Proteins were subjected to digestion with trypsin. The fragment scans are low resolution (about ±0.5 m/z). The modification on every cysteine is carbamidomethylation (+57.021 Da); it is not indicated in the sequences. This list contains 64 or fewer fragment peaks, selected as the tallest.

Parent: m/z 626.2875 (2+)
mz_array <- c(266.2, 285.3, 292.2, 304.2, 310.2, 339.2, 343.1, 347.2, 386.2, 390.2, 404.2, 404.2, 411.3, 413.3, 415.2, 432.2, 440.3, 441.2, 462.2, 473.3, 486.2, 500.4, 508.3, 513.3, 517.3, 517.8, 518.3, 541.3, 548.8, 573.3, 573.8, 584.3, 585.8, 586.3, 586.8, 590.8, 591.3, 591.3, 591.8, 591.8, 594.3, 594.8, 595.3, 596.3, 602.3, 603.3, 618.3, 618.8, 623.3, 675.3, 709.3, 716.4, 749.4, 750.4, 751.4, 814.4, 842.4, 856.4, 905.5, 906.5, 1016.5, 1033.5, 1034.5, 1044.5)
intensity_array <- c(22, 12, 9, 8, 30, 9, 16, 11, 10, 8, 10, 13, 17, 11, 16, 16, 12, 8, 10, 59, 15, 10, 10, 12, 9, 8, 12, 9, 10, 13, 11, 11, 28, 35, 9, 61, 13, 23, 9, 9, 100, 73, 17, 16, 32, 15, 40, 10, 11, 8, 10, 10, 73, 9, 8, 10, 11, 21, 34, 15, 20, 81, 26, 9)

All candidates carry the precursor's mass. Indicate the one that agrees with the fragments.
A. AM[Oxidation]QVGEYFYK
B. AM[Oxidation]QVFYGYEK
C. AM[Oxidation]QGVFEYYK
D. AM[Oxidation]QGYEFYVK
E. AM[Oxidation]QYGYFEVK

C, which is AM[Oxidation]QGVFEYYK. b and y ion matches: 7 for A, 5 for B, 10 for C, 7 for D and 6 for E.

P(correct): 99%
What each peak is:
1033.5 → y8
749.4 → y5
590.8 → y9++
473.3 → y3
905.5 → y7
602.3 → y4
310.2 → y2
1034.5 → y8 13C
1016.5 → y8-NH3
906.5 → y7 13C
486.2 → b5-NH3
603.3 → y4 13C
404.2 → b4
584.3 → y4-H2O
347.2 → b3
386.2 → b4-H2O
292.2 → y2-H2O
517.3 → y8++
750.4 → y5 13C